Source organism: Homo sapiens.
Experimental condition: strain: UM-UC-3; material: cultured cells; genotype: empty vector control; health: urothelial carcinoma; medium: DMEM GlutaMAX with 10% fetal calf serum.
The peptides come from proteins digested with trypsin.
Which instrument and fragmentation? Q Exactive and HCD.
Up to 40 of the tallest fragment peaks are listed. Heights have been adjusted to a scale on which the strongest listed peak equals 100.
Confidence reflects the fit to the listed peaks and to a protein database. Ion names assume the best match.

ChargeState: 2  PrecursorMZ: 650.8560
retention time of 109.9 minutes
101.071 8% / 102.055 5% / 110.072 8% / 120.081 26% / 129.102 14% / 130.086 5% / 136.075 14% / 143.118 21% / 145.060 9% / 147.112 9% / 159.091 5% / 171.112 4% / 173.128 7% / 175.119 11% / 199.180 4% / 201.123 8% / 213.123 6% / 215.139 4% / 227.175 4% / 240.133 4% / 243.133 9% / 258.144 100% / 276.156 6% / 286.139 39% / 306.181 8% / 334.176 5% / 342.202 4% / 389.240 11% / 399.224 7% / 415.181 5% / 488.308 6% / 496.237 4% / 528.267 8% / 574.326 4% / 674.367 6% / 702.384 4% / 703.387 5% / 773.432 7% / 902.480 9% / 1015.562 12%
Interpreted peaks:
y_1	147.112
y_2	276.156
y_3	389.240
y_4	488.308
y_6	674.367
y_7	773.432
y_8	902.480
y_9	1015.562
b_2	286.139
b_3	399.224
b_4	528.267
y_1-H2O	129.102
y_1-NH3	130.086
a_1	145.060
a_2	258.144
internal-VA-CO	143.118
internal-VA	171.112
internal-LL-CO	199.180
internal-LE-CO	215.139
internal-LL	227.175
internal-LE	243.133
internal-LEV	342.202
internal-EVAD	415.181
immonium E	102.055
Likeliest peptide: (cam)-DLLEVADVLEK (0.70); alternatively none of these (0.30)